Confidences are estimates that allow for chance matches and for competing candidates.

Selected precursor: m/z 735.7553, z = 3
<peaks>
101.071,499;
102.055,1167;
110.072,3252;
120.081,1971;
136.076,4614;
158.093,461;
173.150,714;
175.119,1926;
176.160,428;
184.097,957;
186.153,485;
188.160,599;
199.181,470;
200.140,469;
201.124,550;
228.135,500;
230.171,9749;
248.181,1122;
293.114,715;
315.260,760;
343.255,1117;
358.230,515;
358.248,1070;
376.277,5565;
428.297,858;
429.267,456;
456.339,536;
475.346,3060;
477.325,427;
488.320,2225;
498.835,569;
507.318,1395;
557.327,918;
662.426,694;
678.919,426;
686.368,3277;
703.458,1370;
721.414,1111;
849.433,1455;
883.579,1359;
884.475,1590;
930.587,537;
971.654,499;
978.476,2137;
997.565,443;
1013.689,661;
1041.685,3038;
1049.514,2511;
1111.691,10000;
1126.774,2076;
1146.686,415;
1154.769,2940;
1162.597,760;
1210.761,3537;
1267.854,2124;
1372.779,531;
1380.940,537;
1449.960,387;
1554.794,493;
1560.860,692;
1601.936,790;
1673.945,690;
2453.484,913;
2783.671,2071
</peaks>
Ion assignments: 101.07 [Q immonium], 102.06 [E immonium], 136.08 [Y immonium], 230.17 [whole tag], 358.23 [b1], 376.28 [y1], 429.27 [b2], 475.35 [y2], 557.33 [b3], 678.92 [y9++], 686.37 [b4], 703.46 [y3], 849.43 [b5], 930.59 [y5], 978.48 [b6], 1049.51 [b7], 1162.60 [b8], 1210.76 [y8-NH3]
Best hit: (+229.16)-QAQEYEALLNIK(+100.02)VK(+229.16) 90%
PTMs: a TMT 6/10/11-plex tag on the N-terminus, succinylation on K12 and a TMT 6/10/11-plex tag on K14
Formula: C94[13C]8H167N21[15N]2O30
Monoisotopic mass: 2204.2458 Da
Precursor error: -0.8 ppm
Backbone bonds with an ion: 12 of 13
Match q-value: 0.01
Protein match: Keratin, type I cytoskeletal 18 (KRT18, P05783)
Position in protein: 359-372
Taxon: Homo sapiens
Observed mass: 2204.244 Da

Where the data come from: Derived from Homo sapiens. Experimental condition: strain: iPSC line with NKX2-1 GFP and SFTPC tdTomato reporters; material: iPSC-derived alveolar epithelial type 2 cells; genotype: doxycycline-inducible KRAS G12D in AAVS1; extract: whole proteome; tmt mix: doxycycline vs vehicle. The proteins underwent trypsin digestion. Mass spectrometer: Q Exactive HF-X. These are deconvoluted peaks, so an ion of higher charge, the precursor included, can appear at its 1+ m/z.